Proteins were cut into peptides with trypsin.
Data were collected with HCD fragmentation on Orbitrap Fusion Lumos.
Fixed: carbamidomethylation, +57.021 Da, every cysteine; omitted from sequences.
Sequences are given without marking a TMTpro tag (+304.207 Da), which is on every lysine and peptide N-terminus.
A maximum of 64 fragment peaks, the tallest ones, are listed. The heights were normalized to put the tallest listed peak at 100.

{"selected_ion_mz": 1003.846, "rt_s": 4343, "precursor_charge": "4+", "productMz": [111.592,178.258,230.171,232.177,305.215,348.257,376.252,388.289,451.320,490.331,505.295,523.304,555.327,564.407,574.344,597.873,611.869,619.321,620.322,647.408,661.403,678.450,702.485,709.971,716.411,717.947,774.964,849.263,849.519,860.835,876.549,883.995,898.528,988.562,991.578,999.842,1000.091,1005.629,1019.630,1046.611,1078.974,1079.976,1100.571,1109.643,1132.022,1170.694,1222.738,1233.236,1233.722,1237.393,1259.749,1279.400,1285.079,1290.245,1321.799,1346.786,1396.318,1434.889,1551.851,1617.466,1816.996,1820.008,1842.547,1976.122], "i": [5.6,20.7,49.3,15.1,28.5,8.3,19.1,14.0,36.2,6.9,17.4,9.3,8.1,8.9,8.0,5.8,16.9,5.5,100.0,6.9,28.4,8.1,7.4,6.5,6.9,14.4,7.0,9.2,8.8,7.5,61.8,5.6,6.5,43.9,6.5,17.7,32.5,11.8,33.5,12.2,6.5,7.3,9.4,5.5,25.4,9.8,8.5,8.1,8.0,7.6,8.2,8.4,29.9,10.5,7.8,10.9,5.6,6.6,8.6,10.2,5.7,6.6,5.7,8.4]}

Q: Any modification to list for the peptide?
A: Negative.

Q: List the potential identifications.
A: AENGKLVINGKPITIFQERDPTNIK
Match confidence: firm, 99%

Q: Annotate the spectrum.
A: 876.549 [y5]; 988.562 [y14^2]; 451.320 [y1]; 305.215 [whole tag]; 1132.022 [y22^3]; 376.252 [b1]; 505.295 [b2]; 1346.786 [y18^2]; 1290.245 [y17^2]; 1617.466 [b21^2]; 849.263 [y22^4]; 564.407 [y2]; 849.519 [y22^4 M+1]; 1551.851 [y10]; 1976.122 [y14]; 348.257 [a1]; 1233.236 [y16^2]; 678.450 [y3]; 574.344 [y7^2]; 702.485 [GKLV internal]; 991.578 [y6]; 1396.318 [y19^2]